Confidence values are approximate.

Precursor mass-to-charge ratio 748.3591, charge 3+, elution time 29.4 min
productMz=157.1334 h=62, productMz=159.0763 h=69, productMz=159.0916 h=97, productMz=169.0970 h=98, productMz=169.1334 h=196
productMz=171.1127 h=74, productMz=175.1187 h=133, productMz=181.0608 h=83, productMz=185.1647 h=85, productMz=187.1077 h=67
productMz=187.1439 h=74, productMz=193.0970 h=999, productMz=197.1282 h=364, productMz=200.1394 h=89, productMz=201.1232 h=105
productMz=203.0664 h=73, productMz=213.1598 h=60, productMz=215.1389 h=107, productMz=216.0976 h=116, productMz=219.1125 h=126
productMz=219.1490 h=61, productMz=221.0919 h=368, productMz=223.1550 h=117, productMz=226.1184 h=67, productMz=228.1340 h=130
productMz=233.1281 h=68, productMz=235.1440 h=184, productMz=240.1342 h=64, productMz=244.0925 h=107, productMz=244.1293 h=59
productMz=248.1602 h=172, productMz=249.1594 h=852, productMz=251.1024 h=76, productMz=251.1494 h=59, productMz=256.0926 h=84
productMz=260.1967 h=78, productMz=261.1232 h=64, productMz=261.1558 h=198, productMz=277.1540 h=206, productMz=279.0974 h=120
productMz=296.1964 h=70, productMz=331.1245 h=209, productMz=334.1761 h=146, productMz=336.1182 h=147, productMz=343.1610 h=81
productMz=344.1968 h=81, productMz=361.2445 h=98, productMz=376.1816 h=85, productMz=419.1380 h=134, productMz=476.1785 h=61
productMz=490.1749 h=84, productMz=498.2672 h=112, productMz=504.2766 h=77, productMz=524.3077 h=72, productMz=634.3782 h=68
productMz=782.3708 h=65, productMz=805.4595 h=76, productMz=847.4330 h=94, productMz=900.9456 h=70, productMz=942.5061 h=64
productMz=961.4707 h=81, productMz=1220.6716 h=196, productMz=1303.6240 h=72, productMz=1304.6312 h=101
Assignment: GYDSAGIYLNDLNGHEYLTK (probable, 90%)
Modified residues: none
Precursor mass error: +0.6 ppm
Matched intensity: 33%
Backbone bonds with an ion: 8 of 19
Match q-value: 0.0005
Neutral mass: 2242.055 Da
Residues whose order the peaks leave open: G1-Y2, S4-L9, N10-L12, G14-E16, T19-K20
Annotated peaks:
- a2, 193.0970
- int(SAG), 216.0976
- b2, 221.0919
- y2, 248.1602
- int(DSAG), 331.1245
- int(GIY), 334.1761
- b3, 336.1182
- int(LND), 343.1610
- y3, 361.2445
- b5-H2O, 476.1785
- y4, 524.3077
- y7, 847.4330
- y8, 961.4707
- y11, 1303.6240
- y11 M+1, 1304.6312

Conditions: Proteolytic enzyme: trypsin. How were the spectra acquired? On Q Exactive, using HCD.